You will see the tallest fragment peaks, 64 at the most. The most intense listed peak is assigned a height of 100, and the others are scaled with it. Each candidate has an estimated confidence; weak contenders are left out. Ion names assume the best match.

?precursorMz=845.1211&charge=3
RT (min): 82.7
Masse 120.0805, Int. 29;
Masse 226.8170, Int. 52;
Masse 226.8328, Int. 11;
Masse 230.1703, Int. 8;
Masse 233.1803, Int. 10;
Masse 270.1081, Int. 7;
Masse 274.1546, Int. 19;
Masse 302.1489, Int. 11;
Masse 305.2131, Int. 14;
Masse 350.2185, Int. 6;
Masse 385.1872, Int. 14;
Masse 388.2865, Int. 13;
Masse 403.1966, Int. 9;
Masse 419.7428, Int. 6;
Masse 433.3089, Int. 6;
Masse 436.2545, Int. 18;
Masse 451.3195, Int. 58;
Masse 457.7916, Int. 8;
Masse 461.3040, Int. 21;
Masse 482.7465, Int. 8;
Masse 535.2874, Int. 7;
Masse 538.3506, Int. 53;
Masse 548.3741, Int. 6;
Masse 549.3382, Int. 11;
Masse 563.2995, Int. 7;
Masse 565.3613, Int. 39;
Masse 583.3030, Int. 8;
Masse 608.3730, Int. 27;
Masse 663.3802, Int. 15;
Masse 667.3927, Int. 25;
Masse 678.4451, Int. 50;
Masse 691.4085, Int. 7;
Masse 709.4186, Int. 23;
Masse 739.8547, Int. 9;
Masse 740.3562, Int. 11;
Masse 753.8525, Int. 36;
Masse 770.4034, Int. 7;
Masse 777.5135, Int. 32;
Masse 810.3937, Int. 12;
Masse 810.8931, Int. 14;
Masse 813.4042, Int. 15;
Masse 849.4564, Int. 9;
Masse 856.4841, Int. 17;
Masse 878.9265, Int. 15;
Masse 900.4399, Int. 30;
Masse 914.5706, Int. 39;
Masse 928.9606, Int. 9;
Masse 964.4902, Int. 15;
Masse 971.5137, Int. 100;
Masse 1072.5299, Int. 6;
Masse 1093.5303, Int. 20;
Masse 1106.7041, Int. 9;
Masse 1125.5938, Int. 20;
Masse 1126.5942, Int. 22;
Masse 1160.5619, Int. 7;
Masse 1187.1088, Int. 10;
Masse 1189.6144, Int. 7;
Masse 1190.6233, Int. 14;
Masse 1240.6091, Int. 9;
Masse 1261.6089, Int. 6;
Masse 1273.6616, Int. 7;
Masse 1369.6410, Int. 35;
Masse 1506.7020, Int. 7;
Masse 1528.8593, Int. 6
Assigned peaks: y1 +K(tmtpro) 451.3195, y2 +N 565.3613, y3 +I 678.4451, y4 +V 777.5135, y5 +H 914.5706, y5^2 457.7916, b1 +(tmtpro)-M 436.2545, b2 +I 549.3382, b3 +N 663.3802, b4 +W 849.4564, b5 +D 964.4902, b6 +E 1093.5303, b7 +F 1240.6091, b8 +E 1369.6410, b9 +H 1506.7020, b9^2 753.8525, b10^2 +I 810.3937, b11^2 +H 878.9265, y1-18 433.3089, int(IHV) 350.2185, Imm-F 120.0805, tag ion 305.2131, b10^2+i 810.8931
ID: (tmtpro)-MINWDEFEHIHVINK(tmtpro) 0.99
Elemental formula: C104[13C]14H179N25[15N]4O30S; Monoisotopic mass: 2532.3444 Da; Error: -1.2 ppm; Share of listed intensity explained: 43%; Cleavages seen: 14 of 14; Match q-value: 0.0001; Protein match: Nitrogen fixation specific regulatory protein NifA (nifA, Q6MRD2); Protein positions: 18-32; Organism: Bdellovibrio bacteriovorus; Measured neutral mass: 2532.341 Da; Order not fixed by the main ion series: none

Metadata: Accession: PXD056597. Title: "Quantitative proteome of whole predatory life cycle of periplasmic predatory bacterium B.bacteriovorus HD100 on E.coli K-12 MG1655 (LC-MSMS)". Taxon: Bdellovibrio bacteriovorus HD100. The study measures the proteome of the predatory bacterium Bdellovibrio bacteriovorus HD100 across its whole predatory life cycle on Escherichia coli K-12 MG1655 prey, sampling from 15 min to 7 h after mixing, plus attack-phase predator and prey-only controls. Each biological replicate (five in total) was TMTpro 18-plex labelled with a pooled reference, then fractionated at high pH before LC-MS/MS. Sample details: strain: HD100 and K-12 MG1655; material: cell pellet; genotype: wild type; medium: Ca/HEPES buffer. Protease: trypsin. Instrument = Orbitrap Fusion Lumos.